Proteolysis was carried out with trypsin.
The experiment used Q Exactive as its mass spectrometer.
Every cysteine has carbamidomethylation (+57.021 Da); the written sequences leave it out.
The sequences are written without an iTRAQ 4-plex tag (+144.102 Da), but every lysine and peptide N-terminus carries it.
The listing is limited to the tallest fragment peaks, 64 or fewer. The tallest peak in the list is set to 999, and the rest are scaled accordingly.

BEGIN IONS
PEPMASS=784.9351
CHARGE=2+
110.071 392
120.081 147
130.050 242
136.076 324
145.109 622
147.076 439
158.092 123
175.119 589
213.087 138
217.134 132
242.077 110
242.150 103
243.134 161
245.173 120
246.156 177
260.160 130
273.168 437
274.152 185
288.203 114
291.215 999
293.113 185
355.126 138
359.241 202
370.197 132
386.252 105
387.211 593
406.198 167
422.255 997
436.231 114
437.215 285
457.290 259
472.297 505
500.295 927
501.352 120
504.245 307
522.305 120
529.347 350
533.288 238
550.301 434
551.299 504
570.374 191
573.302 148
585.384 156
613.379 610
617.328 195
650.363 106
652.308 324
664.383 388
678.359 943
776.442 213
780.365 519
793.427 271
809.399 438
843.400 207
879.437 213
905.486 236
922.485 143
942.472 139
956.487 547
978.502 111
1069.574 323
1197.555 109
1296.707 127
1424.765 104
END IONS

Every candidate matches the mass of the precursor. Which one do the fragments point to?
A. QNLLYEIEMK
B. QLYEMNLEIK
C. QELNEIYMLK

QNLLYEIEMK, labeled A.

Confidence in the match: 99%
Assignments:
* 291.22 = y1
* 422.26 = y2
* 551.30 = y3
* 664.38 = y4
* 793.43 = y5
* 956.49 = y6
* 1069.57 = y7
* 1296.71 = y9
* 273.17 = b1
* 387.21 = b2
* 500.30 = b3
* 613.38 = b4
* 776.44 = b5
* 905.49 = b6
* 533.29 = y3-H2O
* 245.17 = a1
* 472.30 = a3
* 585.38 = a4
* 243.13 = internal EI
* 293.11 = internal YE
* 406.20 = internal LYE
* 136.08 = imm. Y
* 145.11 = intact tag